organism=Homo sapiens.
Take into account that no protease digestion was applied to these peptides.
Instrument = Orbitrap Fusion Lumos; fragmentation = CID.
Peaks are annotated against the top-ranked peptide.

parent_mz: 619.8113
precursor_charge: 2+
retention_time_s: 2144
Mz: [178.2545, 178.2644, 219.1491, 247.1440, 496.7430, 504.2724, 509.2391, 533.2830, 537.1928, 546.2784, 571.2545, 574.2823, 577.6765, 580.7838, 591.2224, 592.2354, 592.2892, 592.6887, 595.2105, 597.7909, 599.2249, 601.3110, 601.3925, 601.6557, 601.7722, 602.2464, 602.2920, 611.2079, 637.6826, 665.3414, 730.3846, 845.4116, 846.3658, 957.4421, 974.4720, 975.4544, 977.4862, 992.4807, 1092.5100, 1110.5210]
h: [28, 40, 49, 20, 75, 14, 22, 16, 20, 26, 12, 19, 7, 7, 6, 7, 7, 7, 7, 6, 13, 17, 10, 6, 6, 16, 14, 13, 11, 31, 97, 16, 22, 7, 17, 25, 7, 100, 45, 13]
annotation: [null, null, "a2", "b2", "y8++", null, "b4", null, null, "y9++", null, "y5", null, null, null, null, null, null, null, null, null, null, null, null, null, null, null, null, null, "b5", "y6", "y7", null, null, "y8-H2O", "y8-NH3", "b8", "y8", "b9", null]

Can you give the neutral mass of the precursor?
With 1.00728 as the proton mass, (m/z − 1.00728) × 2 = 1237.608 Da.

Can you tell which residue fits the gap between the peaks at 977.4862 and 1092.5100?
Gap 115.0238: aspartate (D), residue mass 115.0269.

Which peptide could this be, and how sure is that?
FVFDRPTNDK [near certain]

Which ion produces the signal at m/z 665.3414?
Peak m/z 665.3414 -> b5: the first 5 residues (FVFDR), charge 1+.